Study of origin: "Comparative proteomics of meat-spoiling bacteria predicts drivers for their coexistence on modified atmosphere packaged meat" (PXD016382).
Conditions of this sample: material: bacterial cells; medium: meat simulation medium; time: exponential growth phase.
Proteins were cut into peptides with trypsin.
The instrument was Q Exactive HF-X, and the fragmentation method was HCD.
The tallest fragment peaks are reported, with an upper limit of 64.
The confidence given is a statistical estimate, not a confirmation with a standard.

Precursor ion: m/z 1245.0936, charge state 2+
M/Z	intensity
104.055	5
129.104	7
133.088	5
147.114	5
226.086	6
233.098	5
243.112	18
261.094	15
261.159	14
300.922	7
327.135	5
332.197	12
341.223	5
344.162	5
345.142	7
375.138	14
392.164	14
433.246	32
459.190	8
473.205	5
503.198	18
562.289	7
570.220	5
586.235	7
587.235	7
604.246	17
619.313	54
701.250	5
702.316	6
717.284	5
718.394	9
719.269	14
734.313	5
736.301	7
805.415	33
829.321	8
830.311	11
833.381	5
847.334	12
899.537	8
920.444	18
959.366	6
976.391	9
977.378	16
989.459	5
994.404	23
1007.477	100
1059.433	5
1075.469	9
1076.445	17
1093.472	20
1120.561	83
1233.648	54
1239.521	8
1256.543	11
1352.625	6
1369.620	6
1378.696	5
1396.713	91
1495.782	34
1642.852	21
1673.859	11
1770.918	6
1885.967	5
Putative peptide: MENQTDQFVYIISDSVGETANK, 99%
Elemental formula: C106H165N27O40S; Error: +12.0 ppm; Share of listed intensity explained: 87%; Cleavages seen: 19 of 21; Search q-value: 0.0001; Protein: Putative pyruvate, phosphate dikinase regulatory protein (RAK27_04905, A0AAW9K6T9); Protein positions: 1-22; Organism: Carnobacterium maltaromaticum; Residues whose order the peaks leave open: M1-E2, S15-V16
Explained peaks: 104.055: imm(M) | 129.104: y1-H2O | 147.114: y1 | 233.098: a2 | 243.112: int(NQ) | 261.094: b2 | 261.159: y2 | 327.135: int(QTD-H2O) | 332.197: y3 | 344.162: int(NQT) | 345.142: int(QTD) | 375.138: b3 | 433.246: y4 | 459.190: int(NQTD) | 473.205: int(ENQT) | 503.198: b4 | 562.289: y5 | 586.235: b5-H2O | 604.246: b5 | 619.313: y6 | 719.269: b6 | 805.415: y8 | 829.321: b7-H2O | 830.311: b7-NH3 | 847.334: b7 | 920.444: y9 | 976.391: b8-H2O | 977.378: b8-NH3 | 989.459: y10-H2O | 994.404: b8 | 1007.477: y10 | 1075.469: b9-H2O | 1076.445: b9-NH3 | 1093.472: b9 | 1120.561: y11 | 1233.648: y12 | 1239.521: b10-NH3 | 1256.543: b10 | 1369.620: b11 | 1378.696: y13-H2O | 1396.713: y13 | 1495.782: y14 | 1642.852: y15 | 1770.918: y16